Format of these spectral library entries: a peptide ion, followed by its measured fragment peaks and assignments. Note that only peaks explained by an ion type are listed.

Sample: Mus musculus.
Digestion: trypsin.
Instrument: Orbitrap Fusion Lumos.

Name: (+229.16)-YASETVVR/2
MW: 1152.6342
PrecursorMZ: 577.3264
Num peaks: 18
136.076 74 immonium Y
157.109 6 y1-H2O
158.093 16 y1-NH3
175.119 100 y1
230.171 88 intact tag
257.161 15 y2-NH3
274.188 9 y2
373.256 6 y3
393.234 7 b1
464.272 7 b2
474.304 12 y4
551.304 8 b3
680.347 26 b4
761.416 12 y7
763.383 15 b5-H2O
781.394 49 b5
862.452 9 b6-H2O
880.461 10 b6
P(correct): 99%

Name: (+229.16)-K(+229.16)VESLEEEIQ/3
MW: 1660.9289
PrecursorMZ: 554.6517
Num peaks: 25
147.076 69 y1
230.170 21 intact tag
241.082 6 int EE-H2O
243.134 3 y2-NH3
259.092 5 int EE
260.161 8 y2
294.218 3 b1^2
343.752 4 b2^2
408.273 26 b3^2
442.784 3 b4-H2O^2
451.789 42 b4^2
499.327 3 b5-H2O^2
508.332 37 b5^2
572.853 100 b6^2
587.429 7 b1
628.368 3 b7-H2O^2
637.375 91 b7^2
692.890 3 b8-H2O^2
701.896 36 b8^2
815.541 6 b3
902.572 7 b4
1015.655 4 b5
1144.699 9 b6
1245.750 3 a7
1273.741 8 b7
P(correct): 99%

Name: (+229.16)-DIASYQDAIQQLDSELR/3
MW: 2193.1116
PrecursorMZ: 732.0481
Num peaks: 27
136.076 56 immonium Y
175.119 23 y1
230.171 35 intact tag
244.093 14 int QD
257.125 9 int QQ
271.177 6 y2-NH3
288.203 24 y2
345.198 21 b1
407.157 6 int YQD
430.287 8 a2
458.282 19 b2
504.279 34 y4
529.319 39 b3
551.304 100 y9^2
588.356 7 a4
598.341 33 b4-H2O
616.351 63 b4
619.305 17 y5
751.420 10 a5
761.404 11 b5-H2O
779.415 20 b5
860.448 17 y7
971.484 12 y8-NH3
988.506 18 y8
1022.500 33 b7
1093.538 13 b8
1101.591 6 y9
P(correct): 99%